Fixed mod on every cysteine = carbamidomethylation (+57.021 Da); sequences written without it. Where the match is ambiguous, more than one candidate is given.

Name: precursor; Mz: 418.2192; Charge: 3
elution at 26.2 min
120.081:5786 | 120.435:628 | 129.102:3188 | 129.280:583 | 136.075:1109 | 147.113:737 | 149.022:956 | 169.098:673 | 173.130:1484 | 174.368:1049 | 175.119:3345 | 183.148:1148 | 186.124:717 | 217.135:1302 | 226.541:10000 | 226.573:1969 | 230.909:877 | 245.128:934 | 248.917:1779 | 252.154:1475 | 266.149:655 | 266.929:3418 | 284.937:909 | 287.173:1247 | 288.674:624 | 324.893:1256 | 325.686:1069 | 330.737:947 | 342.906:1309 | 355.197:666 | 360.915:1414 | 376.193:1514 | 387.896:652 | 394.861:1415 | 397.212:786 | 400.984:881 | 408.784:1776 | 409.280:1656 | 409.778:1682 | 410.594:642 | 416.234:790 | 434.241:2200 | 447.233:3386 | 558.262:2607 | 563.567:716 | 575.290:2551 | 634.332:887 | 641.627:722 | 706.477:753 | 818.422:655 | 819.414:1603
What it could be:
1) TGKFPFQANSR - 99%
Formula: C56H85N17O16; Monoisotopic mass: 1251.6360 Da; Error: -0.2 ppm; Share of listed intensity explained: 33%; Order not shown by the fragments: T1-K3, N9-S10
Peaks accounted for: y1 at 175.119, y3 at 376.193, y4 at 447.233, y5 at 575.290, y7 at 819.414, b3 at 287.173, b4 at 434.241, b5²⁺ at 266.149, y2-NH3 at 245.128, y5-NH3 at 558.262, b4-H2O at 416.234, F immonium at 120.081

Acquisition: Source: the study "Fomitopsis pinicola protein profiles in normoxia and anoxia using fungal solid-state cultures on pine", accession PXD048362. The origin of the sample is Fomitopsis pinicola. Protein digestion was performed with trypsin. Note that the instrument was Orbitrap Exploris 480.